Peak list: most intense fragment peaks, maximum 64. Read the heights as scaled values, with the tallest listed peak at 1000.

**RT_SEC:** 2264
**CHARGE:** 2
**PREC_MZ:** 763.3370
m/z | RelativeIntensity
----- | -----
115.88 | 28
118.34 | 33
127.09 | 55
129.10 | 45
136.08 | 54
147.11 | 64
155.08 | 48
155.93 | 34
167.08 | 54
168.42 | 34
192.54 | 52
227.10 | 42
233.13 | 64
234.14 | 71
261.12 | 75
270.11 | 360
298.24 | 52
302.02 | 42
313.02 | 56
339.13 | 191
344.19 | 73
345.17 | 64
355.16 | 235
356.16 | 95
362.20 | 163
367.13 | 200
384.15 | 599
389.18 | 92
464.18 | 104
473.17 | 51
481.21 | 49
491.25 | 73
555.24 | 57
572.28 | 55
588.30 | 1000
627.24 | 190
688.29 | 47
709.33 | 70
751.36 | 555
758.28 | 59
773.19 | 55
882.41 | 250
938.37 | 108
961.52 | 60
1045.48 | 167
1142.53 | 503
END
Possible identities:
- PGDNPYMYPEQSK	secure
Precursor error: +2.6 ppm | Bonds covered: 11 of 12 | Organism: Homo sapiens | Neutral mass: 1524.659 Da
What each peak is:
* 127.09 = a2
* 129.10 = y1-H2O
* 136.08 = imm Y
* 147.11 = y1
* 155.08 = b2
* 227.10 = internal-PE
* 233.13 = internal-PY-CO
* 234.14 = y2
* 261.12 = internal-PY
* 270.11 = b3
* 344.19 = y3-H2O
* 345.17 = y3-NH3
* 355.16 = internal-PEQ
* 356.16 = a4
* 362.20 = y3
* 367.13 = b4-NH3
* 384.15 = b4
* 464.18 = b5-NH3
* 481.21 = b5
* 491.25 = y4
* 588.30 = y5
* 627.24 = b6-NH3
* 751.36 = y6
* 758.28 = b7-NH3
* 882.41 = y7
* 938.37 = b8
* 1142.53 = y9

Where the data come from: Sampled organism(s): Homo sapiens. Note that fragmentation was by HCD.